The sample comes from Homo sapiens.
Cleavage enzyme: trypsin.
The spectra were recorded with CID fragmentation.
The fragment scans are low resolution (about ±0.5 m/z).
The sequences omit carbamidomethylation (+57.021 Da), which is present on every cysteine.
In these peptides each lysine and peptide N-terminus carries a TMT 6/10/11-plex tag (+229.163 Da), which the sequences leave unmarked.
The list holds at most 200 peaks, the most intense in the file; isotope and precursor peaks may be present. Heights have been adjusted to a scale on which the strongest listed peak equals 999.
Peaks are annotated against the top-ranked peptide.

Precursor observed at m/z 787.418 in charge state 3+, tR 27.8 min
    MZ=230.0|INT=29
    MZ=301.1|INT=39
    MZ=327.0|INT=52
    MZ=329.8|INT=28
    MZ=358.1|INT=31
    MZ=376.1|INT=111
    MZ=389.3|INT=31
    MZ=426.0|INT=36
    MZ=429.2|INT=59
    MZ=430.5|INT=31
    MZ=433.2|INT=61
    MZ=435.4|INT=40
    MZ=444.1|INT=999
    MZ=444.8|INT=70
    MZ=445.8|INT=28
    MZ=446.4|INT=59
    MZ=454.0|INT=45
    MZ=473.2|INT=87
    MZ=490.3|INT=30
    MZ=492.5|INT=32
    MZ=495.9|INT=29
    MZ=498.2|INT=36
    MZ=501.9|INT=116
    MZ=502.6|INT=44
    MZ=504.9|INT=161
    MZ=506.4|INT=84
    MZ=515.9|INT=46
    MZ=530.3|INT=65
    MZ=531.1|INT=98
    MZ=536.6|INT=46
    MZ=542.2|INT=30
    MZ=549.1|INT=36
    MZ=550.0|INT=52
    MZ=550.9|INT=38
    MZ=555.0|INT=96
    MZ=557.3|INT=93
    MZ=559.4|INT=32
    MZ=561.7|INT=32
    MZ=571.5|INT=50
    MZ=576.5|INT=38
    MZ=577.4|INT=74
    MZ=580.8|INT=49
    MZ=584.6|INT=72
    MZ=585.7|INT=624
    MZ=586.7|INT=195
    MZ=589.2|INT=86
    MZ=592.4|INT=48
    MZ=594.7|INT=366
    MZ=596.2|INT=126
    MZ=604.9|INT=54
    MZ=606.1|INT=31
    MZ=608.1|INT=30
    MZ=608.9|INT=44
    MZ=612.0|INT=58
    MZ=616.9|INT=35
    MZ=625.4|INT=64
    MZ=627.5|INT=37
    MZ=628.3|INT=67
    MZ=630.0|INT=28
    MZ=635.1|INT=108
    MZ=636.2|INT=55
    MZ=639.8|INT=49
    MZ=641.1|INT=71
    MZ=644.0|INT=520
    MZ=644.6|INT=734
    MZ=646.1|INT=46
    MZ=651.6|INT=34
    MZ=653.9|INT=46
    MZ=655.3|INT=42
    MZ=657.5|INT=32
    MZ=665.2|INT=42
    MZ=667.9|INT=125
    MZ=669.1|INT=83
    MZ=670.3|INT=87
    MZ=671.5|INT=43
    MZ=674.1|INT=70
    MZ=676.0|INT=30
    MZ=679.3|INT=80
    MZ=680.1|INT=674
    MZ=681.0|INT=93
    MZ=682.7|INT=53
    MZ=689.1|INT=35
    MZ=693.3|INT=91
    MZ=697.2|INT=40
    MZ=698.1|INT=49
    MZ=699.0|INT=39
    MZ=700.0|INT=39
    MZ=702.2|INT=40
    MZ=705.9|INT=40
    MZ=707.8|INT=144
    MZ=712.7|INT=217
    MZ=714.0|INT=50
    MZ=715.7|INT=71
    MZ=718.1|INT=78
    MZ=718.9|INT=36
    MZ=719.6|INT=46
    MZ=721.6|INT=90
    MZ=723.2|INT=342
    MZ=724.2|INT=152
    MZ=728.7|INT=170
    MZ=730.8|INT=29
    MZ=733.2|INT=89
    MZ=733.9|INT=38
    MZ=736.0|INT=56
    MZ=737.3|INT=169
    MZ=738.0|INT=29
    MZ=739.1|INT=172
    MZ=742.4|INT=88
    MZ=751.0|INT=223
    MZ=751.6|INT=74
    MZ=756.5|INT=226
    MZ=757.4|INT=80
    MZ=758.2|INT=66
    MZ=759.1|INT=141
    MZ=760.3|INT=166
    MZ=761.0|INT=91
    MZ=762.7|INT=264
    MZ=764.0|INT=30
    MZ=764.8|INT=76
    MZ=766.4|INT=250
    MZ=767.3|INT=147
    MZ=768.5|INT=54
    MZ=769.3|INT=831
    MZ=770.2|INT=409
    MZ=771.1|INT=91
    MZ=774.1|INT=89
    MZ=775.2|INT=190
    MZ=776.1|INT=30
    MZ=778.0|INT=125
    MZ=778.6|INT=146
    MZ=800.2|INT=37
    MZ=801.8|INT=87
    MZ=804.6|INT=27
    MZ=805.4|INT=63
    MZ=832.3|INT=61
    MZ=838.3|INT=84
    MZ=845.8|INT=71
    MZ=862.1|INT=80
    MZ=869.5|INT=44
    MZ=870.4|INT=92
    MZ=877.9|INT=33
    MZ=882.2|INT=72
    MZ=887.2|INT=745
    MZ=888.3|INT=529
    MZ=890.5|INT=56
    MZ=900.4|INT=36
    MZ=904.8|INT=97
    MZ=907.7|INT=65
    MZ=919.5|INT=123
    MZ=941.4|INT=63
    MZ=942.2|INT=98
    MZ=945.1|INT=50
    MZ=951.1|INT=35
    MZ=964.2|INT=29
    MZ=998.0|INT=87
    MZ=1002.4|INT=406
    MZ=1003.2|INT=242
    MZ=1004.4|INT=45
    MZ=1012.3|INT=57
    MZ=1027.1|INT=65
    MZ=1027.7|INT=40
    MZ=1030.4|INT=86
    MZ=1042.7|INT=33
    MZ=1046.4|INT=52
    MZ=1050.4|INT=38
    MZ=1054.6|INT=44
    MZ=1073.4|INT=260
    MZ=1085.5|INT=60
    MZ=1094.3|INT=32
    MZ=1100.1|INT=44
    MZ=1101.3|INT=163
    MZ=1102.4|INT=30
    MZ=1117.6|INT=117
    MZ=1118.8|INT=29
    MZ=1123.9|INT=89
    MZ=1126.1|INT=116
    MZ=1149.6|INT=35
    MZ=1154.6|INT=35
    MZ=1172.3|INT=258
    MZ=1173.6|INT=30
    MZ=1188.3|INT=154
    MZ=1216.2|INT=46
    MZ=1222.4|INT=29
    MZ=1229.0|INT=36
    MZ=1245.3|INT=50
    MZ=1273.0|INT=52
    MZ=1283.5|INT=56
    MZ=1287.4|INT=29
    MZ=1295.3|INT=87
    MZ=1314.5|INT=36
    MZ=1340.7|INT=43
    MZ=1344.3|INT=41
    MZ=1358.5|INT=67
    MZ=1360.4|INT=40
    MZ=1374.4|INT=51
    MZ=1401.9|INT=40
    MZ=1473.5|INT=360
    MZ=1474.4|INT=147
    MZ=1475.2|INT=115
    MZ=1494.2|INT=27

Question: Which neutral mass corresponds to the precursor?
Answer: Computed: 2359.232 Da. Method: (m/z − 1.00728) × 3.

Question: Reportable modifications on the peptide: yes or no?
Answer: No, there is none to report.

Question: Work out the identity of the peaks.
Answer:
- 376.1: y1
- 693.3: y4
- 887.2: y6
- 444.1: y6++
- 1002.4: y7
- 1073.4: y8
- 1172.3: y9
- 718.1: b5
- 1030.4: b9
- 1188.3: b11
- 594.7: b11++
- 1287.4: b12
- 644.6: b12++
- 1358.5: b13
- 680.1: b13++
- 1473.5: b14
- 737.3: b14++
- 769.3: y14-H2O++
- 942.2: b8-NH3
- 585.7: b11-H2O++
- 635.1: b12-H2O++
- 888.3: y6 13C
- 1003.2: y7 13C
- 1474.4: b14 13C

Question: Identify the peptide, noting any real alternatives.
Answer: QATSTSGPASAVADPPSTEK 0.99

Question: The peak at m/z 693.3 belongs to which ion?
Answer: You are looking at y4 at m/z 693.3, which corresponds to the last 4 residues (STEK), charge 1+.